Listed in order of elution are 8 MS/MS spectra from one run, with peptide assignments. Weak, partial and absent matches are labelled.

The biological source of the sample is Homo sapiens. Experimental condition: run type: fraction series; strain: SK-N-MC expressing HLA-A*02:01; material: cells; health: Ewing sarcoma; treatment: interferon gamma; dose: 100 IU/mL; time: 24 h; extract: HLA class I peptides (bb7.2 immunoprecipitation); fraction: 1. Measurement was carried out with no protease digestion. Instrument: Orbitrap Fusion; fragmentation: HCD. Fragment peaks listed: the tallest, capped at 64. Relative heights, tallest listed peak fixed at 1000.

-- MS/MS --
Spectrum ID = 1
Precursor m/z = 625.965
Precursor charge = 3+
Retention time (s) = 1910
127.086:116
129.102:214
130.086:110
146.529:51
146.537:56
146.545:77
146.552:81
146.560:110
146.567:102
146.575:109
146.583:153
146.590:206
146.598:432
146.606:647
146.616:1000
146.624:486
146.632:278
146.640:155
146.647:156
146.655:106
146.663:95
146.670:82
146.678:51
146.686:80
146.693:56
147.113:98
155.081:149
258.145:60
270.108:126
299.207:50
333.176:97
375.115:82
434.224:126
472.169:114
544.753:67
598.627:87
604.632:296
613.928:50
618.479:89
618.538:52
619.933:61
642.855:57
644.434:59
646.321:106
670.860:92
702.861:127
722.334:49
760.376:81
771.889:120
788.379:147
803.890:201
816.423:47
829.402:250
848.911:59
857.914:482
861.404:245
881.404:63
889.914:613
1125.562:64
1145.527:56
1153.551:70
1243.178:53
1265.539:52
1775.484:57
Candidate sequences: not identified

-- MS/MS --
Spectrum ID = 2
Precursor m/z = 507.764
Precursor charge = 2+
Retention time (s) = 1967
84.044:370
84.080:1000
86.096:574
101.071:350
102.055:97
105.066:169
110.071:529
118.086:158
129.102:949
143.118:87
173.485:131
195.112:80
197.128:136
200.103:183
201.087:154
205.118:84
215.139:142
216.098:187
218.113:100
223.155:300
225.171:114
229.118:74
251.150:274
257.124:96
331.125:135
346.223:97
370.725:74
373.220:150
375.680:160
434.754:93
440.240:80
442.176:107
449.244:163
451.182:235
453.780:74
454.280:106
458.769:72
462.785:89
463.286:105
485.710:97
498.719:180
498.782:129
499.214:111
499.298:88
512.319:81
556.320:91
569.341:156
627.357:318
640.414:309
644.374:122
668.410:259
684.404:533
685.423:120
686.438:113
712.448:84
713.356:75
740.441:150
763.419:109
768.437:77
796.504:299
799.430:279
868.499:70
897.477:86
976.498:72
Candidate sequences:
  SQDPTLPRT (confidence 0.45)
What each peak is:
m/z 84.044: imm Q-NH3
m/z 86.096: imm L/I
m/z 101.071: imm Q
m/z 102.055: y1-H2O
m/z 216.098: b2
m/z 331.125: b3
m/z 373.220: y3
m/z 569.341: y5-H2O
m/z 684.404: y6
m/z 799.430: y7

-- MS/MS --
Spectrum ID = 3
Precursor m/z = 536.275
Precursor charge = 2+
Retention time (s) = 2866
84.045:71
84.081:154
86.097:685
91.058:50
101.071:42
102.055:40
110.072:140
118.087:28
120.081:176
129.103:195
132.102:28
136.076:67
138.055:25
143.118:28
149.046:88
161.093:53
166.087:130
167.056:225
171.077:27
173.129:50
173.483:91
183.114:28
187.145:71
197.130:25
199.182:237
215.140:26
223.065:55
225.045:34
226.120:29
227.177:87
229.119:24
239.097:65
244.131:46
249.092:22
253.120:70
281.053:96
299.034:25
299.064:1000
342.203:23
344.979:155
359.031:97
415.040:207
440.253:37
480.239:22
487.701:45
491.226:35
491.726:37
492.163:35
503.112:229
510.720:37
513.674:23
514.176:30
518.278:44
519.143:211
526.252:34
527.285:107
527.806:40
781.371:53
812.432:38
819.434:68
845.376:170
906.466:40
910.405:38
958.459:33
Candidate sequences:
  LLDKM[+15.9949]TTSF (confidence 0.75)
What each peak is:
m/z 84.081: imm K-NH3
m/z 86.097: imm L/I
m/z 120.081: imm F
m/z 166.087: y1
m/z 199.182: a2
m/z 227.177: b2
m/z 253.120: y2
m/z 342.203: b3
m/z 819.434: b7
m/z 845.376: y7
m/z 906.466: b8
m/z 958.459: y8

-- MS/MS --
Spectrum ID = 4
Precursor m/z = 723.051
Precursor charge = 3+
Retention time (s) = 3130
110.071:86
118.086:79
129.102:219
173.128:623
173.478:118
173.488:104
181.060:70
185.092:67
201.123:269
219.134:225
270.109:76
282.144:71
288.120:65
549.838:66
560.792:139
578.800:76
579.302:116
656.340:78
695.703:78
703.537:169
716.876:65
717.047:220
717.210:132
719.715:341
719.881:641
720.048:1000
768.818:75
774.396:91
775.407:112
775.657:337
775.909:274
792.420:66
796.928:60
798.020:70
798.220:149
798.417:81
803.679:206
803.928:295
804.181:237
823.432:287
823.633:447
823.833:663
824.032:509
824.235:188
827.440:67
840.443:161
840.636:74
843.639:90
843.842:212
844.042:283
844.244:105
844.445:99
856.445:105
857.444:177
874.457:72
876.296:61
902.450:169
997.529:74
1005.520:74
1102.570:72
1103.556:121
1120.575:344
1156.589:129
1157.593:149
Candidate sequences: unidentified

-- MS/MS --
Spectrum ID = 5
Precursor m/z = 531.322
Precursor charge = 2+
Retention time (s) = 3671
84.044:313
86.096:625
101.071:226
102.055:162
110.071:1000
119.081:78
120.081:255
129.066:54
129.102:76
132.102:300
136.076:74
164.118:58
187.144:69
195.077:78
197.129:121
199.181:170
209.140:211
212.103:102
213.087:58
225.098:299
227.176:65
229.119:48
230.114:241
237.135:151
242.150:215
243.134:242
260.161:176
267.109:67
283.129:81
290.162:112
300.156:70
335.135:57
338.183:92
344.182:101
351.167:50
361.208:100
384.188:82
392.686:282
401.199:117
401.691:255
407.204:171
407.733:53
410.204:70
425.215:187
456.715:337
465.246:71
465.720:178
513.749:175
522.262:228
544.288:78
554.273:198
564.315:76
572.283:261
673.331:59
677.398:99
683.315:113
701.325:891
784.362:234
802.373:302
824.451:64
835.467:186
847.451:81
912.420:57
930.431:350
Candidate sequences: no peptide assigned
Some peaks fit a peptide that may have been co-isolated: HSLSFETQL (2+, m/z 531.27): y1 132.102, b2 225.098, y2 260.161, b3 338.183, y3 361.208, b4 425.215, b5 572.283, b6 701.325, b7 802.373, b8 930.431

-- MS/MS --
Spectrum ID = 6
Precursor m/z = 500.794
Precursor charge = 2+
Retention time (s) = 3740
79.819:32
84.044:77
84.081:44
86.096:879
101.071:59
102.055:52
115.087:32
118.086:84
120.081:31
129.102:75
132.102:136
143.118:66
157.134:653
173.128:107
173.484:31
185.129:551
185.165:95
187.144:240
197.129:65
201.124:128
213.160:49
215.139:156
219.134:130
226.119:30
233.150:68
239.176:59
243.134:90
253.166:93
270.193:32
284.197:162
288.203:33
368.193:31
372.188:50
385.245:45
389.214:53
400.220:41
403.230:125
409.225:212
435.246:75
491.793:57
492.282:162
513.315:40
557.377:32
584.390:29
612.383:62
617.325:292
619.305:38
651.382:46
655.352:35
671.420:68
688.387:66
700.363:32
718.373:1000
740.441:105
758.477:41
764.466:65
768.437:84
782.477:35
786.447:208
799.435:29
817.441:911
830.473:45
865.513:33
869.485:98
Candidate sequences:
  TLLRGAQEL (confidence 0.35)
What each peak is:
m/z 84.044: imm E-H2O
m/z 86.096: imm L/I
m/z 101.071: imm Q
m/z 102.055: imm E
m/z 132.102: y1
m/z 187.144: a2
m/z 197.129: b2-H2O
m/z 215.139: b2
m/z 243.134: y2-H2O
m/z 435.246: b8 2+
m/z 491.793: parent-H2O 2+
m/z 492.282: parent-NH3 2+
m/z 584.390: a6
m/z 612.383: b6
m/z 655.352: y6-H2O
m/z 740.441: b7
m/z 768.437: y7-H2O
m/z 786.447: y7
m/z 869.485: b8
Likely co-fragmented peptide: ALVTDLRDV (2+, m/z 501.29): y1 118.086, b2 185.129, b3 284.197, b4 385.245, y3 389.214, y5 617.325, y6 718.373, y7 817.441

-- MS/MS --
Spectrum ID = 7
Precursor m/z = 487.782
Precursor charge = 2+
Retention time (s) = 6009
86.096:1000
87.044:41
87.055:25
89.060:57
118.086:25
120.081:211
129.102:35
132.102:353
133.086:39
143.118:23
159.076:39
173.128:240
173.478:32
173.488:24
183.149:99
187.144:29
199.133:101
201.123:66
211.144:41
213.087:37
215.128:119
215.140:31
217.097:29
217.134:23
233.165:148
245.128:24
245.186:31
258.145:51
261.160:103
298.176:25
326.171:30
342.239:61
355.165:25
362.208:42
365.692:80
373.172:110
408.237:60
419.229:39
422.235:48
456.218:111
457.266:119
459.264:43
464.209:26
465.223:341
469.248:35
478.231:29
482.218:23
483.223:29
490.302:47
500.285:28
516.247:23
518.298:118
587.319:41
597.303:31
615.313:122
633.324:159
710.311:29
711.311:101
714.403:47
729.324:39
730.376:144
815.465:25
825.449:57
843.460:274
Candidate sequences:
  FLTGVDPIL (confidence 0.95)
What each peak is:
m/z 86.096: imm L/I
m/z 120.081: imm F
m/z 132.102: y1
m/z 159.076: TG internal
m/z 183.149: PI-CO internal
m/z 187.144: LT-CO internal
m/z 211.144: PI internal
m/z 213.087: DP internal
m/z 215.140: LT internal
m/z 233.165: a2
m/z 245.186: y2
m/z 258.145: TGV internal
m/z 261.160: b2
m/z 326.171: DPI internal
m/z 342.239: y3
m/z 362.208: b3
m/z 373.172: TGVD internal
m/z 419.229: b4
m/z 457.266: y4
m/z 490.302: a5
m/z 500.285: b5-H2O
m/z 518.298: b5
m/z 615.313: b6-H2O
m/z 633.324: b6
m/z 714.403: y7
m/z 730.376: b7
m/z 815.465: a8
m/z 825.449: b8-H2O
m/z 843.460: b8

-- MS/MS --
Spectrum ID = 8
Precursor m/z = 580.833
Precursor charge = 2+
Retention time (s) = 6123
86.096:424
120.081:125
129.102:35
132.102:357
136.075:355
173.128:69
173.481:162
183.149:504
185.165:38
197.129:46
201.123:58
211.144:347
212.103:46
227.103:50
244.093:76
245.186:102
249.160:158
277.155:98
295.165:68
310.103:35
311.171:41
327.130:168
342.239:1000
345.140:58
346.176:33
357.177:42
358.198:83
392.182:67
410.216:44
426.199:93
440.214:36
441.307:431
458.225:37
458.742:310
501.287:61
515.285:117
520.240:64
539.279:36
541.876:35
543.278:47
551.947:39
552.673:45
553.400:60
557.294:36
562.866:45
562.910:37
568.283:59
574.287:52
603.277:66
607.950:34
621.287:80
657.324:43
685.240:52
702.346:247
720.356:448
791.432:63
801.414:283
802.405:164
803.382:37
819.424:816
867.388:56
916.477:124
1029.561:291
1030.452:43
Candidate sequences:
  YLDQTVVPIL (confidence 0.99)
What each peak is:
m/z 86.096: imm L/I
m/z 132.102: y1
m/z 136.075: imm Y
m/z 173.128: TV-CO internal
m/z 183.149: PI-CO internal
m/z 197.129: VP internal
m/z 201.123: TV internal
m/z 211.144: PI internal
m/z 244.093: DQ internal
m/z 245.186: y2
m/z 249.160: a2
m/z 277.155: b2
m/z 327.130: DQT-H2O internal
m/z 342.239: y3
m/z 345.140: DQT internal
m/z 357.177: LDQ internal
m/z 392.182: b3
m/z 441.307: y4
m/z 458.225: LDQT internal
m/z 520.240: b4
m/z 603.277: b5-H2O
m/z 621.287: b5
m/z 702.346: b6-H2O
m/z 720.356: b6
m/z 791.432: a7
m/z 801.414: b7-H2O
m/z 802.405: b7-NH3
m/z 819.424: b7
m/z 916.477: b8
m/z 1029.561: b9